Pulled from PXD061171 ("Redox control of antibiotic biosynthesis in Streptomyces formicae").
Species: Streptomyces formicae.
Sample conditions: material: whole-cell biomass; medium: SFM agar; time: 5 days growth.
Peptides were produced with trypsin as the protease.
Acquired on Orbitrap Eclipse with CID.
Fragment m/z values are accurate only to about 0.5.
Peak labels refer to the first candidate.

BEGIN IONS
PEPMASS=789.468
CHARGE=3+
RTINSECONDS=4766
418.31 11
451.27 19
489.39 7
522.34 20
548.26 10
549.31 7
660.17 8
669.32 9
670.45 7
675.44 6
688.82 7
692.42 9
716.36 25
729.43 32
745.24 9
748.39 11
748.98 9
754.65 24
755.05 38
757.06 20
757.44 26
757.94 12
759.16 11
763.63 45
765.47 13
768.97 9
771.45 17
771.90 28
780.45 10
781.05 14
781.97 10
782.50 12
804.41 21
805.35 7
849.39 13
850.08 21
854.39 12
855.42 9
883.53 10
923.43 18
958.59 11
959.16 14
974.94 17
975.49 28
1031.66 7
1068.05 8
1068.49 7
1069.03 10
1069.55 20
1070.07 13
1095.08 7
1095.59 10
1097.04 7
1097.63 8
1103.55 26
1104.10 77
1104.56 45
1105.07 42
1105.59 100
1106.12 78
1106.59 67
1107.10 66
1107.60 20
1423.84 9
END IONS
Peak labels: y1 451.27; y2 522.34; y3 669.32; y5 854.39; y12++ 975.49; b1 418.31; b2 489.39; b5 804.41; b7++ 692.42; b8++ 757.44; b10++ 849.39; b11++ 923.43; b12++ 958.59; y4-NH3 780.45; b5 iso1 805.35
Assignment: [TMTpro]-IALSDK[TMTpro]FEGQFAK[TMTpro]
Certainty: 90%
Competing matches: none
Monoisotopic mass: 2365.3827 Da; Share of listed intensity explained: 17%; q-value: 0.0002; Taxon: Streptomyces formicae; Observed mass: 2365.382 Da; Residues whose order the peaks leave open: L3-D5, K6-F7, G9-Q10